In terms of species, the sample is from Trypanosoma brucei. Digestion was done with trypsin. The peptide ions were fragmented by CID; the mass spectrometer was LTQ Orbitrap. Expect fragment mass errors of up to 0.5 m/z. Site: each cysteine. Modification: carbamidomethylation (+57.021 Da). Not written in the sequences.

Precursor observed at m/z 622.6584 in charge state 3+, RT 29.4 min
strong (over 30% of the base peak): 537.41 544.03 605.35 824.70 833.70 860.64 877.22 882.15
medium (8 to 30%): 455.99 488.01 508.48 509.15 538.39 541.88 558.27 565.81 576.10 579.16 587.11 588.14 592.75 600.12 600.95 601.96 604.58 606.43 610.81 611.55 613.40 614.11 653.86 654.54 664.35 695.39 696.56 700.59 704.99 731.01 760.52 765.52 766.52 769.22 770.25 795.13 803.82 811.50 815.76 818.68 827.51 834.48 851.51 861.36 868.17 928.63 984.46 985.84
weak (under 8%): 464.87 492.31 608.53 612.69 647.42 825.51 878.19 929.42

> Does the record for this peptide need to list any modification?
No reportable modification.

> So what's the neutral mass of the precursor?
The calculation (m/z − 1.00728) × 3 returns 1864.953 Da.

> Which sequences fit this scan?
LSEETSKYYTYQIIK (confidence 99%)

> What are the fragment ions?
464.87 y7(2+)
653.86 y10(2+)
664.35 y5
765.52 y6
769.22 y12(2+)
833.70 y13(2+)
860.64 b14(2+)
877.22 y14(2+)
928.63 y7

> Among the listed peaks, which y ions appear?
y5, y6, y7, y10, y12, y13 and y14.

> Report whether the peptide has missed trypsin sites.
Yes; the enzyme missed 1, after K7.

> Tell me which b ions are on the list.
b14.